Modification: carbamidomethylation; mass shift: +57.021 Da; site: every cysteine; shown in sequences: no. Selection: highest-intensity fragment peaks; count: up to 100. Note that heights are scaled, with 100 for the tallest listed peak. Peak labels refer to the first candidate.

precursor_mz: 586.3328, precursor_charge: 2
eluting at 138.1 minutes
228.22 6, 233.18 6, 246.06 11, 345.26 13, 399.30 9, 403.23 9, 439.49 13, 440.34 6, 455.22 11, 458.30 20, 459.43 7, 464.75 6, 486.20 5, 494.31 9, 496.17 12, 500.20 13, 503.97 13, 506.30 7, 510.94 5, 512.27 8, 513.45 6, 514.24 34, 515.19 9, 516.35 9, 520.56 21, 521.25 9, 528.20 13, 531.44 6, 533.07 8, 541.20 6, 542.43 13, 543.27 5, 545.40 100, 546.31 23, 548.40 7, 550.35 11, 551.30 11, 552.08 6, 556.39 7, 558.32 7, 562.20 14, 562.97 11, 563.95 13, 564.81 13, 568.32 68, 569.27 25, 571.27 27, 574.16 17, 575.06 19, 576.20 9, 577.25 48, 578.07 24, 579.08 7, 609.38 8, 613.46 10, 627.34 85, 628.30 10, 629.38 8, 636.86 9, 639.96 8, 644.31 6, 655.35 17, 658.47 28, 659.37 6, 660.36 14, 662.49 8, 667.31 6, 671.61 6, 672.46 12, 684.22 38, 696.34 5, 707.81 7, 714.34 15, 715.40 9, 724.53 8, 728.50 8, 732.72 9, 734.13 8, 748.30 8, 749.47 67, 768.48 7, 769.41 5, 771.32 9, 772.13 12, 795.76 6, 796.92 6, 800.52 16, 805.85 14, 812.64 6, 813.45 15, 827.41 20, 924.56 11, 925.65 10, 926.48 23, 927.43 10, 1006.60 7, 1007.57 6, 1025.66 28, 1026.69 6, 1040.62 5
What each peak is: 545.40 = y5, 627.34 = b6, 577.25 = precursor-H2O++, 514.24 = b5, 1025.66 = b10, 658.47 = y6, 546.31 = y5 iso1, 926.48 = b9, 827.41 = b8, 458.30 = y4, 714.34 = b7, 345.26 = y3, 496.17 = b5-H2O, 246.06 = y2, 927.43 = b9 iso1, 628.30 = b6 iso1, 715.40 = b7 iso1, 515.19 = b5 iso1, 609.38 = b6-H2O, 459.43 = y4 iso1, 228.22 = y2-H2O, 1026.69 = b10 iso1, 659.37 = y6 iso1, 696.34 = b7-H2O, 1040.62 = y10-H2O
Leading candidate: IDDGLISLVVQ 0.99
Modified residues: none
Calculated mass: 1170.6496 Da
Explained intensity: 38%
Bond coverage: 6 of 10
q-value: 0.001
Protein's organism: Homo sapiens
Neutral mass: 1170.651 Da
Termini: one end was not made by the enzyme
Residues whose order the peaks leave open: I1-L5

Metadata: Sample origin: Homo sapiens. Conditions of this sample: method: Orbitrap Fusion Lumos, chymotrypsin digest, CID. The digesting enzyme was chymotrypsin. Frag. method: CID. MS2 resolution: low (0.5 m/z tolerance).